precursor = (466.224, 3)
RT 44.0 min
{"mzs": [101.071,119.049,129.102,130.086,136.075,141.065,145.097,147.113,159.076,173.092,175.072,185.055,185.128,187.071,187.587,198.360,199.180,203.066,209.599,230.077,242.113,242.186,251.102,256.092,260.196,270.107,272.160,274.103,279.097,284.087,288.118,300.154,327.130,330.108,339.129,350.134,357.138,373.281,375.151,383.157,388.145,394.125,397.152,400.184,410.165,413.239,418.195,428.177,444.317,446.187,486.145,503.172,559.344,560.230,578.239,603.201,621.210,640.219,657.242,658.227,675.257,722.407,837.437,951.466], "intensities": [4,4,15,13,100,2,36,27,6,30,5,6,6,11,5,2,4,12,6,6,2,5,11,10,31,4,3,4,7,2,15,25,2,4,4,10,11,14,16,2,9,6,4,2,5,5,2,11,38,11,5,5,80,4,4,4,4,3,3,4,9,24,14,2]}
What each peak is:
129.102 → y1-H2O
130.086 → y1-NH3
136.075 → imm(Y)
141.065 → int(SA-H2O)
145.097 → a2
147.113 → y1
159.076 → int(SA)
173.092 → b2
175.072 → int(DS-CO)
185.055 → int(DS-H2O)
185.128 → int(AL)
187.071 → int(AD)
203.066 → int(DS)
230.077 → int(ND)
242.186 → y2-H2O
251.102 → int(DY-CO)
256.092 → int(ADS-H2O)
260.196 → y2
270.107 → b3-H2O
274.103 → int(ADS)
279.097 → int(DY)
288.118 → b3
300.154 → int(DAL)
350.134 → int(YDA)
357.138 → b4-H2O
373.281 → y3
375.151 → b4
388.145 → int(DSAN)
394.125 → int(DYD)
413.239 → int(DALL)
418.195 → a5
428.177 → b5-H2O
444.317 → y4
446.187 → b5
559.344 → y5
560.230 → b6
657.242 → b7-H2O
658.227 → b7-NH3
675.257 → b7
722.407 → y6
837.437 → y7
Best match: TADSANDYDALLK - near certain, 99%
Elemental formula: C59H93N15O24
Matched intensity: 89%
Backbone bonds with an ion: 11 of 12
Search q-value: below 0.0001
Observed mass: 1395.650 Da

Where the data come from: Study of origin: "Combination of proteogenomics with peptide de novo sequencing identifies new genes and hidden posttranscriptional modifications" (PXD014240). The analysed material came from Sordaria macrospora. The sample: strain: R19027 (wild type); genotype: wild type; genome: PRJNA391581; material: mycelium; time: 7 days; medium: BMM liquid medium; method: trypsin digestion, pH 8. Protease: trypsin.